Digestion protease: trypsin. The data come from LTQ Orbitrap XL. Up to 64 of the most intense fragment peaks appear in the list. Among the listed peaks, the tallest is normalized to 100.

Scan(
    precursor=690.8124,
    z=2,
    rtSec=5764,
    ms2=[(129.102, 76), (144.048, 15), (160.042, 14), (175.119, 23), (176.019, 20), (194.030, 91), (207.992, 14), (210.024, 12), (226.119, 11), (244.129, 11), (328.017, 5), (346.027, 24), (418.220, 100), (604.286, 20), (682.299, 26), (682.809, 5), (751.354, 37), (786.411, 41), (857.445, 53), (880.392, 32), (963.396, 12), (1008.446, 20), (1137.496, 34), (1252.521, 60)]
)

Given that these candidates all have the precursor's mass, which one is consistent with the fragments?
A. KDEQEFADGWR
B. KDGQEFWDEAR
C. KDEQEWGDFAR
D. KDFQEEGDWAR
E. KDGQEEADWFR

Option: A; peptide: KDEQEFADGWR. Counting the matched b and y ions gives 10 for A, 4 for B, 7 for C, 5 for D and 4 for E.

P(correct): 99%
Labelled peaks: 175.119 y1; 226.119 b2-H2O; 244.129 b2; 418.220 y3; 604.286 y5; 682.299 precursor-NH3++; 751.354 y6; 880.392 y7; 963.396 b8; 1008.446 y8; 1137.496 y9; 1252.521 y10